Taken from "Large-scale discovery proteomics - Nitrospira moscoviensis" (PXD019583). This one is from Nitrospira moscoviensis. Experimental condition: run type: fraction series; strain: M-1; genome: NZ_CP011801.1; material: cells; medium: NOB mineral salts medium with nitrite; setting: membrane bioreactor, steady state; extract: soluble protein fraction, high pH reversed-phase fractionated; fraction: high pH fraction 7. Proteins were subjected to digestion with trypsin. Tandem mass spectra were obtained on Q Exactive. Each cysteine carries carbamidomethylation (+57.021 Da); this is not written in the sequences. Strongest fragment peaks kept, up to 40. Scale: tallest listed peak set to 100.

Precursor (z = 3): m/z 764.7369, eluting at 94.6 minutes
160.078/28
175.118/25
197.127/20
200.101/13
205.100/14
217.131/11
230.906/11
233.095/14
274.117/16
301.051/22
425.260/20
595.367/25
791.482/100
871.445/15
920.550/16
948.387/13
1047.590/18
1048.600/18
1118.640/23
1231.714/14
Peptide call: MTTDELEQLLAQQPVAVLHR
Confidence in the match: fairly confident
Competing matches: none in contention
PTMs: none
Monoisotopic mass: 2291.1944 Da
Precursor error: -2.4 ppm
Share of listed intensity explained: 73%
Bonds covered: 9 of 19
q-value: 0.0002
Protein: Putative Helicase (N-terminal) (NITMOv2_2416, A0A0K2GCZ4)
Protein positions: 1-20
Precursor neutral mass: 2291.189 Da
Order taken from the database: M1-T2, T3-Q8, P14-V15, A16-V17, L18-H19
Fragment annotation: 175.118 is y1; 197.127 is int PV; 200.101 is int AQ; 205.100 is a2; 233.095 is b2; 425.260 is y3; 595.367 is y5; 791.482 is y7; 948.387 is b8; 1047.590 is y9; 1048.600 is y9 iso1; 1118.640 is y10; 1231.714 is y11